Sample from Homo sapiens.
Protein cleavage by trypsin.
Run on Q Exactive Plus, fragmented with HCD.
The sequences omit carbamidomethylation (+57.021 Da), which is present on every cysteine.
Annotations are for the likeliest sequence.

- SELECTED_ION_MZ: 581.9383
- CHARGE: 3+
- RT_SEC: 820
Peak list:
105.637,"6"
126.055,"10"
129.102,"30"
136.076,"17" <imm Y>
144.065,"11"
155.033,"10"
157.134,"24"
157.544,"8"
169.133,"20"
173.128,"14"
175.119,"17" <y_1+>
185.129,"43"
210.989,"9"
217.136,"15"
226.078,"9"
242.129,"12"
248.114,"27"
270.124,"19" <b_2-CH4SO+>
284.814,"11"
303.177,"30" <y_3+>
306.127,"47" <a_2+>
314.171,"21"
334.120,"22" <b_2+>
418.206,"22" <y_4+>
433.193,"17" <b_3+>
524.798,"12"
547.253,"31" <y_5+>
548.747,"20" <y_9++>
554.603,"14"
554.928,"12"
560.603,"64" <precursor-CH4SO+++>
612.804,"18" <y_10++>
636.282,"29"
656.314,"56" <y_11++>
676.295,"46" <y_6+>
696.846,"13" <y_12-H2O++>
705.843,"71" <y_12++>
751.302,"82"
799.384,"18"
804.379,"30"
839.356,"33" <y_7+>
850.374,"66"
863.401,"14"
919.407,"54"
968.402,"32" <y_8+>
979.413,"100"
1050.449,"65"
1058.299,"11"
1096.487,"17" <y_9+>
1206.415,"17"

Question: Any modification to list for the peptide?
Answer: Yes. Modification list: oxidation on M1.

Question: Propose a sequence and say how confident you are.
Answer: M(+15.99)WVSKKEYEEDGAR (confident, 99%)